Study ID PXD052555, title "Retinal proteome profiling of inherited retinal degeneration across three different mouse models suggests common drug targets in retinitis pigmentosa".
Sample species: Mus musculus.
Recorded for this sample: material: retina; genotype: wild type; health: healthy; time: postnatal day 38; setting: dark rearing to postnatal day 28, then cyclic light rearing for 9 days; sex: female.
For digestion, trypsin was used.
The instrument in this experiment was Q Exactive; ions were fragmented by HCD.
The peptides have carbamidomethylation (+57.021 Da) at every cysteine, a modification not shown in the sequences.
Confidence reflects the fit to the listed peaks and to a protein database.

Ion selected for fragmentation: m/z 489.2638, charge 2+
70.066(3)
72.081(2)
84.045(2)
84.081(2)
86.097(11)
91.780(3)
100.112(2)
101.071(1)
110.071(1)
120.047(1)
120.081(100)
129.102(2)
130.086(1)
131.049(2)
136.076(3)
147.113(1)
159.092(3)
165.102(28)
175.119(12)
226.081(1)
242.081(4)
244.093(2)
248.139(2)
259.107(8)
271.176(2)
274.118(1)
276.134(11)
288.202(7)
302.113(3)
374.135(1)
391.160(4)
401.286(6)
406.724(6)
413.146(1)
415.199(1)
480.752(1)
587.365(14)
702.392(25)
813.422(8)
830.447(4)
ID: FQDWLLR, probability 0.99
Modifications: none; Theoretical neutral mass: 976.5131 Da; Cleavages seen: 6 of 6; Measured neutral mass: 976.513 Da; Residues the ladder does not order: none
What each peak is: 84.045 [imm Q-NH3], 86.097 [imm L/I], 101.071 [imm Q], 120.081 [imm F], 159.092 [imm W], 175.119 [y1], 244.093 [int QD], 248.139 [a2], 259.107 [b2-NH3], 271.176 [y2-NH3], 274.118 [int DW-CO], 276.134 [b2], 288.202 [y2], 302.113 [int DW], 374.135 [b3-NH3], 391.160 [b3], 401.286 [y3], 406.724 [y6-H2O++], 415.199 [int DWL], 480.752 [precursor-NH3++], 587.365 [y4], 702.392 [y5], 813.422 [y6-NH3], 830.447 [y6]